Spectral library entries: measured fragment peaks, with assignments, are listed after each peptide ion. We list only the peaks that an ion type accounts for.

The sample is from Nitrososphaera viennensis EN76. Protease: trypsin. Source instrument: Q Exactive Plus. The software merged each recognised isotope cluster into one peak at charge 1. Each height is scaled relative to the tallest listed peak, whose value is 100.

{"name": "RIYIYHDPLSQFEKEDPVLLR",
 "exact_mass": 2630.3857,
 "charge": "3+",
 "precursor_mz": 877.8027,
 "mz_values": [249.159,253.092,277.155,481.249,597.409,684.857,693.857,709.400,712.441,841.474,846.465,872.139,961.492,969.574,1009.502,1017.995,1098.609,1172.619,1245.680,1460.774,1670.905,2631.385],
 "intensity_values": [4,2,3,18,69,2,3,2,3,12,8,2,65,7,3,8,12,3,8,6,35,100],
 "annotation": ["int. IY-CO","int. HD","int. IY","b7++","y5","b11-H2O++","b11++","b5","y6","y7","b6","p-NH3+++","b7","y8","b16-NH3++","b16++","y9","b19++","y10","y12","y14","p"]}
Confidence: confident